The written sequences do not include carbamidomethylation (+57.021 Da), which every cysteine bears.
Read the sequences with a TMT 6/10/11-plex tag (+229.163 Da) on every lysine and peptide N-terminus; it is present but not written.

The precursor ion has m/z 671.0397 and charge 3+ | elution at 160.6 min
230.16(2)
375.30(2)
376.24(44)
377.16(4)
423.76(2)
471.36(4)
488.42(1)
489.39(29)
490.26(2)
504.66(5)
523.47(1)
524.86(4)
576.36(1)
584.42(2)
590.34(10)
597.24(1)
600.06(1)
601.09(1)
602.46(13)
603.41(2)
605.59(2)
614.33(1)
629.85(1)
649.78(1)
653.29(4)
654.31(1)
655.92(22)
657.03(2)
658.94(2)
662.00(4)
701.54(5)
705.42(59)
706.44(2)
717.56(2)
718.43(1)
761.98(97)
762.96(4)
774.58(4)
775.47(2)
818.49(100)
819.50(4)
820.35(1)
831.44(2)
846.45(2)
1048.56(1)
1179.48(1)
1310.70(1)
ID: DLAM[Oxidation]VASDMMVLLK
Conf.: 99%
Next best: none in contention
PTMs: oxidation on M4; Cleavages seen: 6 of 13; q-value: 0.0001; Protein: Retinoid-inducible serine carboxypeptidase (SCPEP1, Q9HB40); Neutral mass: 2010.097 Da; Order not shown by the fragments: D1-D8
Annotation:
376.24,y1
377.16,y1 isotope
471.36,y2-H2O
489.39,y2
490.26,y2 isotope
524.86,b8++
584.42,y3-H2O
590.34,b9++
602.46,y3
603.41,y3 isotope
655.92,b10++
701.54,y4
705.42,b11++
761.98,b12++
818.49,b13++
1048.56,b8

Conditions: This one is from Homo sapiens. Sample conditions: fraction: 5. Protease used: trypsin. The mass spectrometer used was Orbitrap Fusion Lumos, with CID as the fragmentation method. Fragment m/z values are accurate only to about 0.5.